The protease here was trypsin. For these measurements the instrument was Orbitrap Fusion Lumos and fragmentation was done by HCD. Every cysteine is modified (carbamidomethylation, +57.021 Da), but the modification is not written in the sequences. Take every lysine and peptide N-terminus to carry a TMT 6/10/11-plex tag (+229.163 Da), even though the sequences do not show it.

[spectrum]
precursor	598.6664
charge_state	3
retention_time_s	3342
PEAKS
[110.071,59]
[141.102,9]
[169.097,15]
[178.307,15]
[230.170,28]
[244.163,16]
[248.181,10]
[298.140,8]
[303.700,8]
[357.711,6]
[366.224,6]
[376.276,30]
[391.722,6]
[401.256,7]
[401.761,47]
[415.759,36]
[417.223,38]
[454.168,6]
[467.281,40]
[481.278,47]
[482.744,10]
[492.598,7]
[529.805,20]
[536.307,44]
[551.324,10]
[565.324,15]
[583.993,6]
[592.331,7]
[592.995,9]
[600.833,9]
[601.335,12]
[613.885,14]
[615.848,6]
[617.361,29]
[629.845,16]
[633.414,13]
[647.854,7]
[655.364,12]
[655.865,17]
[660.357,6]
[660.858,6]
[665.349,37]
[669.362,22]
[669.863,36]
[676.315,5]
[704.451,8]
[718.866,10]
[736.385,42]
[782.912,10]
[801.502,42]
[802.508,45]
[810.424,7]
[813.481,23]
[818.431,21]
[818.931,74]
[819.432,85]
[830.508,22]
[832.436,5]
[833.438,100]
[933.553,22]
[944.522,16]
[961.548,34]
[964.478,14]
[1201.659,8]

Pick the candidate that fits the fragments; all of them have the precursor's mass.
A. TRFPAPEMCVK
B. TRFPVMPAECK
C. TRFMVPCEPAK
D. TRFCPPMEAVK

Selected: B, TRFPVMPAECK.

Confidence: 99%
Annotated peaks: 141.102 PA-CO internal, 169.097 PA internal, 230.170 tag ion, 244.163 b(2)++, 298.140 PAE internal, 357.711 b(4)-NH3++, 366.224 b(4)++, 376.276 y(1), 415.759 b(5)++, 417.223 y(5)++, 481.278 b(6)++, 482.744 y(6)++, 529.805 b(7)++, 536.307 y(2), 565.324 b(8)++, 592.995 prec-NH3+++, 617.361 b(3)-NH3, 629.845 b(9)++, 665.349 y(3), 736.385 y(4), 813.481 b(5)-NH3, 830.508 b(5), 833.438 y(5), 933.553 a(6), 944.522 b(6)-NH3, 961.548 b(6), 964.478 y(6)